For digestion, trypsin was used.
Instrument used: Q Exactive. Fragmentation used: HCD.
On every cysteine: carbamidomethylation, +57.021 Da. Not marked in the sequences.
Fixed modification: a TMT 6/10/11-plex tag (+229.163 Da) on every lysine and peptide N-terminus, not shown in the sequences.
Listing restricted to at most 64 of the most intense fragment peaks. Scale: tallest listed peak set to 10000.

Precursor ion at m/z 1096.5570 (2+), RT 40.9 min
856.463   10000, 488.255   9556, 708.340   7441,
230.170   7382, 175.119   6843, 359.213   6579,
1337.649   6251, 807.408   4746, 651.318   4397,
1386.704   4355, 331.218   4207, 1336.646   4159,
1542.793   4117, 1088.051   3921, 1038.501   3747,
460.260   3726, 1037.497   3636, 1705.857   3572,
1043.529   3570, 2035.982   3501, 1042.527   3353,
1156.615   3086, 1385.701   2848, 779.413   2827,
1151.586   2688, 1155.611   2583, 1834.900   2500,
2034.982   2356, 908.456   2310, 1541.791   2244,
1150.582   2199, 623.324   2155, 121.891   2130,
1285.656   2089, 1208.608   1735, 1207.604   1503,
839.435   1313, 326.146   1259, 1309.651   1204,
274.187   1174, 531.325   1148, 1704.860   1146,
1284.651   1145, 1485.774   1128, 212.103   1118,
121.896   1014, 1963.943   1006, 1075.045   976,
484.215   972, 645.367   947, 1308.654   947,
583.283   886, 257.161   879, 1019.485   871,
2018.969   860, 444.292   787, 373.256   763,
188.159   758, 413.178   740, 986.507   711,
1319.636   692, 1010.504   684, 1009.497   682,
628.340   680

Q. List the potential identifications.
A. EEYGVTELGEPNNSAVVR, probability 0.99

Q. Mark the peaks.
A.
m/z 175.119: y1
m/z 212.103: internal-PN
m/z 230.170: tag ion
m/z 257.161: y2-NH3
m/z 274.187: y2
m/z 326.146: internal-PNN
m/z 331.218: a1
m/z 359.213: b1
m/z 373.256: y3
m/z 413.178: internal-PNNS
m/z 444.292: y4
m/z 460.260: a2
m/z 484.215: internal-PNNSA
m/z 488.255: b2
m/z 531.325: y5
m/z 583.283: internal-PNNSAV
m/z 623.324: a3
m/z 628.340: y6-NH3
m/z 645.367: y6
m/z 651.318: b3
m/z 708.340: b4
m/z 779.413: a5
m/z 807.408: b5
m/z 839.435: y8-NH3
m/z 856.463: y8
m/z 908.456: b6
m/z 1009.497: a7
m/z 1010.504: a7 M+1
m/z 1019.485: b7-H2O
m/z 1037.497: b7
m/z 1038.501: b7 M+1
m/z 1042.527: y10
m/z 1043.529: y10 M+1
m/z 1088.051: prec-NH3++
m/z 1150.582: b8
m/z 1151.586: b8 M+1
m/z 1155.611: y11
m/z 1156.615: y11 M+1
m/z 1207.604: b9
m/z 1208.608: b9 M+1
m/z 1284.651: y12
m/z 1308.654: a10
m/z 1309.651: a10 M+1
m/z 1336.646: b10
m/z 1337.649: b10 M+1
m/z 1385.701: y13
m/z 1386.704: y13 M+1
m/z 1541.791: y15
m/z 1542.793: y15 M+1
m/z 1704.860: y16

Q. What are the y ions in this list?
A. y1, y2, y3, y4, y5, y6, y8, y10, y11, y12, y13, y15 and y16.